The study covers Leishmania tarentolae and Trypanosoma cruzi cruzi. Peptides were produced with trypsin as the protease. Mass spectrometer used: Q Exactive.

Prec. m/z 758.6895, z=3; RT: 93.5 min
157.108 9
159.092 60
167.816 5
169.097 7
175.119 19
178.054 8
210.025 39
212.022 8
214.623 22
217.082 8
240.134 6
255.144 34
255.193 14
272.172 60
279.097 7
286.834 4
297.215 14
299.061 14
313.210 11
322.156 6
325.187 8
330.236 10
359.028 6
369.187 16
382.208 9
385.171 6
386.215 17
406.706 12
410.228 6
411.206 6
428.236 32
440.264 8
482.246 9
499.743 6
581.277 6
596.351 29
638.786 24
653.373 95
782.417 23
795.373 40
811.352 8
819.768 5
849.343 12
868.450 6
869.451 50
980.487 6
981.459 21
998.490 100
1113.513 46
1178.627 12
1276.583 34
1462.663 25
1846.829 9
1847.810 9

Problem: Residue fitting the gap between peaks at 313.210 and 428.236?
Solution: The spacing of 115.026 matches aspartate (D), whose residue mass is 115.027.

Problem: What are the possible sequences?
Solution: RRDAPSEWYDESEGPLNPR
Certainty: confident, 99%

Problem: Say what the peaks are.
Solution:
y(1)+: 175.12
y(2)+: 272.17
y(3)+: 386.22
y(5)+: 596.35
y(6)+: 653.37
y(7)+: 782.42
y(8)+: 869.45
y(10)+: 1113.51
y(12)+: 1462.66
y(16)+: 1846.83
b(2)+: 313.21
b(2)++: 157.11
b(3)+: 428.24
b(3)++: 214.62
b(7)++: 406.71
b(8)+: 998.49
b(8)++: 499.74
b(9)++: 581.28
b(10)+: 1276.58
b(10)++: 638.79
b(13)++: 811.35
y(2)-NH3+: 255.14
y(3)-NH3+: 369.19
b(3)-H2O+: 410.23
b(3)-NH3+: 411.21
b(4)-NH3+: 482.25
b(7)-NH3+: 795.37
b(8)-NH3+: 981.46
AP internal: 169.10
SE internal: 217.08
YD internal: 279.10
PLN internal: 325.19
GPLN internal: 382.21
APSE internal: 385.17
imm(W): 159.09

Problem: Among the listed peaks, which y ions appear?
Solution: y1, y2, y3, y5, y6, y7, y8, y10, y12 and y16.